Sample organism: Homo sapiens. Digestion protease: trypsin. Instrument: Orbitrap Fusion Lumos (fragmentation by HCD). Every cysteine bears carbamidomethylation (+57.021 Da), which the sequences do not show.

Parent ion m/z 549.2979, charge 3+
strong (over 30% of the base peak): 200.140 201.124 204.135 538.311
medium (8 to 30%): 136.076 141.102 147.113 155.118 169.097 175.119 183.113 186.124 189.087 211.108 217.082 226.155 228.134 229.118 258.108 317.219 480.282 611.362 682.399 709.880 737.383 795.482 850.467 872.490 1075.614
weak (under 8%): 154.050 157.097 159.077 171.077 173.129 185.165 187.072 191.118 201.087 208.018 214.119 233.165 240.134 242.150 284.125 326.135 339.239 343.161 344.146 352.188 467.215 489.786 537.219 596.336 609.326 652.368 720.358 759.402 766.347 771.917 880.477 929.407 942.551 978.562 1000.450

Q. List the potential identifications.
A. NLDIDPKLQEYLGK
Confidence in the match: confident

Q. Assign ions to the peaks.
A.
mz,ion
147.113,y1
204.135,y2
317.219,y3
480.282,y4
609.326,y5
737.383,y6
850.467,y7
978.562,y8
489.786,y8^2
1075.614,y9
538.311,y9^2
652.368,y11^2
709.880,y12^2
228.134,b2
343.161,b3
186.124,y2-H2O
720.358,y6-NH3
211.108,b2-NH3
326.135,b3-NH3
200.140,a2
201.124,internal-LD-CO
226.155,internal-PK
229.118,internal-LD
242.150,internal-LQ
258.108,internal-QE
339.239,internal-PKL
344.146,internal-DID
596.336,internal-PKLQE
759.402,internal-PKLQEY
136.076,immonium Y

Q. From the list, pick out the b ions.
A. b2 and b3.

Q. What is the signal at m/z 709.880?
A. m/z 709.880 represents y12^2, namely the last 12 residues (DIDPKLQEYLGK), charge 2+.